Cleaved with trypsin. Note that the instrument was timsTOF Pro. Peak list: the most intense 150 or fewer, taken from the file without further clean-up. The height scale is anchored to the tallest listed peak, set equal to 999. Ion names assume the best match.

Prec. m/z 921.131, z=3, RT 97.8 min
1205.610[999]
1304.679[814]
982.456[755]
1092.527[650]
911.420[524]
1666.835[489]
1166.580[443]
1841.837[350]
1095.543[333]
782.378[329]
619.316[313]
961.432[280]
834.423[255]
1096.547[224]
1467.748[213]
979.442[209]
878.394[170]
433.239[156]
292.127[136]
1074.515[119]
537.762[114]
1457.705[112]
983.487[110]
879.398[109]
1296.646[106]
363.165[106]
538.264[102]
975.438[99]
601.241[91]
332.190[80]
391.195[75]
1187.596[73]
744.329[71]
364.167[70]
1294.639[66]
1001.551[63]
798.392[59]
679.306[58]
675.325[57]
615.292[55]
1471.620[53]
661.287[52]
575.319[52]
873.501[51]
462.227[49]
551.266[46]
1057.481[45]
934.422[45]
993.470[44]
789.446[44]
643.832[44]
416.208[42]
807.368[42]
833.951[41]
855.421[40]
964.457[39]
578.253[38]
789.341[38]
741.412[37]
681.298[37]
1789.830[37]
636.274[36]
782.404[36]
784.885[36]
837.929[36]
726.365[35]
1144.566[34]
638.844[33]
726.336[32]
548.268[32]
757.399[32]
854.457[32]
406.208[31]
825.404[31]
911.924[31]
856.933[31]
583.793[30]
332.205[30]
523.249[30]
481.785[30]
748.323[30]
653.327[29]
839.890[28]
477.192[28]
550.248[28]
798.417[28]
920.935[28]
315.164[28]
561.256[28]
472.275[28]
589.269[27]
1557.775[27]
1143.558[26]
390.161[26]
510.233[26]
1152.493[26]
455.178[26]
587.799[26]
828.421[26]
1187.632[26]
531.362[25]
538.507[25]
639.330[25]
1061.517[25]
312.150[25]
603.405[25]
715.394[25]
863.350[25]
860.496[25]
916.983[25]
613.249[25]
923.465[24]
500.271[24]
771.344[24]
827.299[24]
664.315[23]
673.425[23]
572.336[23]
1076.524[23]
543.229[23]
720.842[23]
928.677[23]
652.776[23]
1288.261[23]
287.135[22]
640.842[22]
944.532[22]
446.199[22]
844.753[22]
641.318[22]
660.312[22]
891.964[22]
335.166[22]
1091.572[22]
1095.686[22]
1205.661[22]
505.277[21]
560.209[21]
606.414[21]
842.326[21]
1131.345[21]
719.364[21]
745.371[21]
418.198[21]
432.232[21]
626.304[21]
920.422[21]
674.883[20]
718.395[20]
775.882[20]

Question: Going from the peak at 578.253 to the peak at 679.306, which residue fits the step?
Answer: Between the peaks lies a gap of 101.053, matching threonine (T), for which the residue mass is 101.048.

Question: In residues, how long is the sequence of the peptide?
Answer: Residue count: 26.

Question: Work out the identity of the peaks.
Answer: 287.135 (internal-TNA); 292.127 (internal-YQ); 315.164 (y3-17); 332.190 (y3); 363.165 (internal-YQA); 391.195 (internal-VYQ); 416.208 (y4-17); 433.239 (y4); 548.268 (y9^2); 578.253 (b7); 583.793 (y10^2); 619.316 (y5); 661.287 (b8-18); 679.306 (b8); 720.842 (y12-17^2); 782.378 (y6); 789.341 (b9-18); 807.368 (b9); 878.394 (b10); 879.398 (b10 13C); 891.964 (y15^2); 911.420 (y7); 961.432 (b11-18); 964.457 (y8-18); 979.442 (b11); 982.456 (y8); 1074.515 (b12-18); 1092.527 (b12); 1095.543 (y9); 1096.547 (y9 13C); 1166.580 (y10); 1187.596 (b13-18); 1205.610 (b13); 1294.639 (y11); 1304.679 (b14); 1457.705 (y12); 1467.748 (b15); 1666.835 (b17)

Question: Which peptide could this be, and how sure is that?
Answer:
#1 VGGGYGSTQATIIVYQAIAEYWTNAK: very strong

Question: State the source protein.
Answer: Uncharacterized protein (LOC116042790, A0A8C9WZR1, Sander lucioperca), residues 1248 to 1273.

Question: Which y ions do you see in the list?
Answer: y3, y4, y5, y6, y7, y8, y9, y10, y11, y12 and y15.